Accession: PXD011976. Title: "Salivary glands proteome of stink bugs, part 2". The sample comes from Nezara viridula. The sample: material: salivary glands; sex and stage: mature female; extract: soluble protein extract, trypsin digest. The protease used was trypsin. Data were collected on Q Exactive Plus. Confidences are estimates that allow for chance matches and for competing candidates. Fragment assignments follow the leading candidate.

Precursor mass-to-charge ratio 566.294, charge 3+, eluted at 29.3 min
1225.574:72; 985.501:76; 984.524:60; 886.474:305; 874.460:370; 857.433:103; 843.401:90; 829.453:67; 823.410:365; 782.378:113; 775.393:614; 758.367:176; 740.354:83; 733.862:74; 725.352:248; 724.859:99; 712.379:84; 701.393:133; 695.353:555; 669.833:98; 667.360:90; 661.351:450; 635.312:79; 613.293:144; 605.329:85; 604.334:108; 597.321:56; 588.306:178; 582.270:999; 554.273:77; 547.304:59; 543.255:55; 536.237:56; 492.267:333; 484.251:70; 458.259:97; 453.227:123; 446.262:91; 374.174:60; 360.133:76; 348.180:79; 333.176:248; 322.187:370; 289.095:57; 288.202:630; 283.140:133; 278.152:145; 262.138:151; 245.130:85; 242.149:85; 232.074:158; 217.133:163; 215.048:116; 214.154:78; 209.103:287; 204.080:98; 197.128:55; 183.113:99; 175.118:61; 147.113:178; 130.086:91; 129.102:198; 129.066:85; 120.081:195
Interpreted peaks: 129.10 y1-H2O+ | 130.09 y1-NH3+ | 147.11 y1+ | 209.10 b2+ | 214.15 internal IQ-CO | 242.15 internal IQ | 262.14 y2+ | 322.19 b3+ | 333.18 y3+ | 348.18 b6++ | 374.17 internal IME | 446.26 y4+ | 453.23 b4+ | 547.30 y5+ | 554.27 a5+ | 582.27 b5+ | 604.33 y6+ | 661.35 y7+ | 667.36 a6+ | 695.35 b6+ | 758.37 y8-NH3+ | 775.39 y8+ | 823.41 b7+ | 857.43 y9-NH3+ | 874.46 y9+ | 985.50 y10-NH3+
Assignment: AHIMEIQVNGGTIADK
Certainty: high
Formula: C72H121N21O24S | Matched intensity: 56% | Cleavages seen: 14 of 15 | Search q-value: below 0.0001 | Source protein: 60S ribosomal protein L3 (NEZAVI_LOCUS2120, A0A9P0E530) | Position in protein: 178-193 | Organism: Nezara viridula | Neutral mass: 1695.860 Da
Looks chimeric with: FPGQLNADLR, 2+, precursor 565.80. Ions: 175.12 y1+ | 245.13 b2+ | 288.20 y2+ | 588.31 y5+ | 701.39 y6+ | 829.45 y7+ | 843.40 b8+ | 886.47 y8+